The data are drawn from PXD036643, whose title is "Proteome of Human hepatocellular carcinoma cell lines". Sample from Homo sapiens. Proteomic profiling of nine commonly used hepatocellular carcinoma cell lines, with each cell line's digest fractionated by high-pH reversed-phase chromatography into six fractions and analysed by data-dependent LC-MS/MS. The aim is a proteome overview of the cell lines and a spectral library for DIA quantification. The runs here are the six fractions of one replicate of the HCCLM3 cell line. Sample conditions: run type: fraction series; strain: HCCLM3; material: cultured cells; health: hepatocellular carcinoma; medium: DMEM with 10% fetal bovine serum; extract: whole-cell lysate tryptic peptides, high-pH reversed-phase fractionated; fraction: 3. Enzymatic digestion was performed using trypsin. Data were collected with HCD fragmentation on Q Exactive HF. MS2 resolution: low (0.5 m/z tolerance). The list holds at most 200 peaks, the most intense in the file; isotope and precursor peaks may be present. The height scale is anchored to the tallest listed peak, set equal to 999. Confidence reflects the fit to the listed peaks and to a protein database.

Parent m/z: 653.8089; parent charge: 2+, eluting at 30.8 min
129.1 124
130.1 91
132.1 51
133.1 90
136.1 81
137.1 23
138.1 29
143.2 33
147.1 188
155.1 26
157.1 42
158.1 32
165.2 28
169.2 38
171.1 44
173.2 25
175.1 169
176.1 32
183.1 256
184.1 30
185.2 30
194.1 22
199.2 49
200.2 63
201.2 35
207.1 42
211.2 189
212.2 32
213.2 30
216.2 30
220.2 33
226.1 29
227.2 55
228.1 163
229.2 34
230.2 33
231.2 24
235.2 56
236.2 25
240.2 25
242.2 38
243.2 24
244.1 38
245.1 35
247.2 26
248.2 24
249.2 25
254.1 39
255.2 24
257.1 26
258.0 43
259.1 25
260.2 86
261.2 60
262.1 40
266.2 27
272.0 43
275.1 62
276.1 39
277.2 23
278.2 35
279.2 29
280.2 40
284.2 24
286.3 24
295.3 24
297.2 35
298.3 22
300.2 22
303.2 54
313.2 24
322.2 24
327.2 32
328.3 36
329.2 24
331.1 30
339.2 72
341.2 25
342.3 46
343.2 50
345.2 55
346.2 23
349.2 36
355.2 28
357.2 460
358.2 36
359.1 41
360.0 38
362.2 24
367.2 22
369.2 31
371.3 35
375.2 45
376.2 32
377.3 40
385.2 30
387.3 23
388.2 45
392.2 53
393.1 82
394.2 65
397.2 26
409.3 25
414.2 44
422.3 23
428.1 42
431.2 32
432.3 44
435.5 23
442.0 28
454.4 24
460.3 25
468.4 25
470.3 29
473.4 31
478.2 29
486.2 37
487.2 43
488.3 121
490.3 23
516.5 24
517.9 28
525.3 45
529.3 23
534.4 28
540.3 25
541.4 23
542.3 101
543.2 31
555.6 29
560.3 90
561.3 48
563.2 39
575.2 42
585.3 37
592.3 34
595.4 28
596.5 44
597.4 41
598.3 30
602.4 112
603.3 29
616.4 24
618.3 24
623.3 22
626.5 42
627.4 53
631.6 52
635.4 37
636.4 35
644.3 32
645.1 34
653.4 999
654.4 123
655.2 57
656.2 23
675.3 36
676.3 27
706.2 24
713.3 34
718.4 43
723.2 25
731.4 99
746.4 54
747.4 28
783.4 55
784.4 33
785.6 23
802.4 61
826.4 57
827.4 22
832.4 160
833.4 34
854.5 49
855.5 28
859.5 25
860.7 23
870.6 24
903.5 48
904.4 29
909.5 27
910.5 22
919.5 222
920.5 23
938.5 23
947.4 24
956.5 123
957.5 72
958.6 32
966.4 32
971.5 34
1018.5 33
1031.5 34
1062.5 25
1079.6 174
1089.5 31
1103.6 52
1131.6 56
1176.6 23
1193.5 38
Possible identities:
1. LNC[Carbamidomethyl]STENMPIK | confident
Modifications: carbamidomethylation on C3
Theoretical neutral mass: 1305.6057 Da
Mass error: -1.9 ppm
Matched intensity: 25%
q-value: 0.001
Species: Homo sapiens
Cleavage: one end was not made by the enzyme
Annotation:
129.1 y(1)-H2O
147.1 y(1)
200.2 a(2)
211.2 b(2)-NH3
228.1 b(2)
242.2 y(2)-H2O
260.2 y(2)
357.2 y(3)
358.2 y(3) isotope
371.3 b(3)-NH3
388.2 b(3)
470.3 y(4)-H2O
488.3 y(4)
585.3 y(5)-NH3
602.4 y(5)
603.3 y(5) isotope
713.3 y(6)-H2O
731.4 y(6)
832.4 y(7)
833.4 y(7) isotope
919.5 y(8)
920.5 y(8) isotope
1062.5 y(9)-NH3
1079.6 y(9)
1193.5 y(10)